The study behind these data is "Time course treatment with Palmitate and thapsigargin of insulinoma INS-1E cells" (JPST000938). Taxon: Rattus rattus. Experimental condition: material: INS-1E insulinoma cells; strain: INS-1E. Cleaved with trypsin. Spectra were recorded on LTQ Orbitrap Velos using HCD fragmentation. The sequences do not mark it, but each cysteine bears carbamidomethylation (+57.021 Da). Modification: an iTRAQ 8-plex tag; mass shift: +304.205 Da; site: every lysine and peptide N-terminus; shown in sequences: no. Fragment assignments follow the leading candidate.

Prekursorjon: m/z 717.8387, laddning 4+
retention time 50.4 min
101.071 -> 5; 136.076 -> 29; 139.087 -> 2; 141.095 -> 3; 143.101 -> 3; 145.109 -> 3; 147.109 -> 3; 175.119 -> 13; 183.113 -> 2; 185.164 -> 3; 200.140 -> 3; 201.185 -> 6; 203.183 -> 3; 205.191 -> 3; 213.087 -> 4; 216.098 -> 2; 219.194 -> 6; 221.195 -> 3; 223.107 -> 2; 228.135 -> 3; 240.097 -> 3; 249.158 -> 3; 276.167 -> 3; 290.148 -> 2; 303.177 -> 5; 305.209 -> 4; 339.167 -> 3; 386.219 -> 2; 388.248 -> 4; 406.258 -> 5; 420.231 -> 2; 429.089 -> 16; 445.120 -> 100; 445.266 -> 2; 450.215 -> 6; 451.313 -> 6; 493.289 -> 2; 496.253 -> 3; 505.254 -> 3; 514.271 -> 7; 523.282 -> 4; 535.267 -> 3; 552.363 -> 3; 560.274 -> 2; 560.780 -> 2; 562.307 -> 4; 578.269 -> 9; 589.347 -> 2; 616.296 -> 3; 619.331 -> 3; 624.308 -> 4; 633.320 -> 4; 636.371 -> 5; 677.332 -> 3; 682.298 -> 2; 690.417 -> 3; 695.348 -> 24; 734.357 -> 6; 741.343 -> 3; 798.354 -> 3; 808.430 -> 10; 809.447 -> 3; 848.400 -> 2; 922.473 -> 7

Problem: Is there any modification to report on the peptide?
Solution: The answer is yes: oxidation on M20.

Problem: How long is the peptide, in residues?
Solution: It has 22 residues.

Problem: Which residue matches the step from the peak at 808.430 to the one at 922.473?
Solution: The observed gap, 114.043, agrees with the residue mass of asparagine (N), 114.043.

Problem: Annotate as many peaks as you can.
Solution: y1 +R = 175.119 | y2 +Q = 303.177 | y3 +M(ox) = 450.215 | y4 +Q = 578.269 | y5 +Y = 741.343 | y6 +G = 798.354 | b1 +T = 406.258 | b2 +S = 493.289 | b4 +SD = 695.348 | b5 +L = 808.430 | b6 +N = 922.473 | y3-CH4SO = 386.219 | y4-CH4SO = 514.271 | y6-CH4SO = 734.357 | y7-CH4SO = 848.400 | b3-H2O = 562.307 | b4-H2O = 677.332 | immonium Q = 101.071 | immonium Y = 136.076 | whole tag = 305.209 | b5 iso1 = 809.447

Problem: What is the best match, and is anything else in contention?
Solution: TSSDLNSQQVLYSDNNGYQM(ox)QR
Reliability: very strong, 99%